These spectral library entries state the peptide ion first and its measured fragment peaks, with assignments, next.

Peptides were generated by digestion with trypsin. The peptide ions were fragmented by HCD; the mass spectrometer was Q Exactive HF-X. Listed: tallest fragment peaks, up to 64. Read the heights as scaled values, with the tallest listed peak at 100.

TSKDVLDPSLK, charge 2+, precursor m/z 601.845
120.08	4	?
129.10	61	y1-H2O
130.09	7	y1-NH3
136.08	20	?
143.08	3	?
147.11	19	y1
161.09	6	a2
175.12	6	?
185.10	4	internal-PS
185.17	5	?
187.11	15	internal-DV-CO
189.09	5	b2
200.11	5	?
215.11	6	internal-DV
215.14	4	?
216.14	10	internal-SK
234.15	4	?
242.15	3	?
244.10	6	?
246.18	8	?
249.16	3	?
260.20	11	y2
261.16	3	?
280.17	5	internal-PSL-H2O
284.20	6	?
298.18	4	internal-PSL
300.94	5	?
317.19	3	b3
317.22	7	?
318.18	5	?
318.23	7	?
341.22	8	?
347.23	4	y3
355.24	9	?
356.24	15	?
414.20	4	b4-H2O
426.27	4	?
427.32	10	?
432.22	12	b4
444.29	100	y4
455.31	9	?
460.25	8	?
470.28	7	?
507.80	16	y9++
531.28	10	b5
551.32	7	y10++
559.32	7	y5
571.32	10	?
573.33	24	?
583.33	4	?
644.37	4	b6
658.35	3	?
664.34	4	?
672.40	13	y6
741.39	5	b7-H2O
759.40	20	b7
765.39	5	?
771.47	13	y7
782.37	4	?
886.50	27	y8
911.41	6	?
925.44	6	?
989.49	3	?
1014.59	6	y9
Estimated probability: 99%